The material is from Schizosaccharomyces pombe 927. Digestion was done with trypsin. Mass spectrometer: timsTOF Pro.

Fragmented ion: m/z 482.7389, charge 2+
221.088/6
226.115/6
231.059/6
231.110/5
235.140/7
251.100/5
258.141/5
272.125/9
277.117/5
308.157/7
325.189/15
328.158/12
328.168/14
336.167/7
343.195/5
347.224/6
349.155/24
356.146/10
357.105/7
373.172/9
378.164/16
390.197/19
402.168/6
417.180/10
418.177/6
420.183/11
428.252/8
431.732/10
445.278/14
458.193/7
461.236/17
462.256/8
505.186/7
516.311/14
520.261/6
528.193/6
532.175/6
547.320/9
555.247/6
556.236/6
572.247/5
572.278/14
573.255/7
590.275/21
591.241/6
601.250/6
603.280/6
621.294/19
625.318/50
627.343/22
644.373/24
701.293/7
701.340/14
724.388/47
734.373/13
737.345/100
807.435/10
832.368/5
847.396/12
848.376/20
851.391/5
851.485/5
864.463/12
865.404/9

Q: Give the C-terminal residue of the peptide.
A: Lysine (K).

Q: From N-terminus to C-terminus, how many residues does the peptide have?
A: Residue count: 8.

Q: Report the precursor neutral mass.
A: 963.463 Da, where the mass equals 2 times (m/z − 1.00728).

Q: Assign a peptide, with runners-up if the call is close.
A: VQFEANEK 99%

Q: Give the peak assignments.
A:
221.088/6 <?>
226.115/6 <?>
231.059/6 <?>
231.110/5 <?>
235.140/7 <?>
251.100/5 <?>
258.141/5 <y2-H2O>
272.125/9 <?>
277.117/5 <?>
308.157/7 <?>
325.189/15 <?>
328.158/12 <?>
328.168/14 <?>
336.167/7 <?>
343.195/5 <?>
347.224/6 <?>
349.155/24 <?>
356.146/10 <?>
357.105/7 <?>
373.172/9 <y3-NH3>
378.164/16 <?>
390.197/19 <y3>
402.168/6 <?>
417.180/10 <?>
418.177/6 <?>
420.183/11 <?>
428.252/8 <?>
431.732/10 <?>
445.278/14 <?>
458.193/7 <?>
461.236/17 <y4>
462.256/8 <?>
505.186/7 <?>
516.311/14 <?>
520.261/6 <?>
528.193/6 <?>
532.175/6 <?>
547.320/9 <?>
555.247/6 <?>
556.236/6 <?>
572.247/5 <?>
572.278/14 <?>
573.255/7 <y5-NH3>
590.275/21 <y5>
591.241/6 <?>
601.250/6 <?>
603.280/6 <?>
621.294/19 <?>
625.318/50 <?>
627.343/22 <?>
644.373/24 <?>
701.293/7 <?>
701.340/14 <?>
724.388/47 <?>
734.373/13 <?>
737.345/100 <y6>
807.435/10 <?>
832.368/5 <?>
847.396/12 <y7-H2O>
848.376/20 <y7-NH3>
851.391/5 <?>
851.485/5 <?>
864.463/12 <?>
865.404/9 <y7>
Probably co-isolated: TGYQAQIGK (2+, m/z 483.25): 445.278 (y4); 516.311 (y5); 644.373 (y6); 807.435 (y7)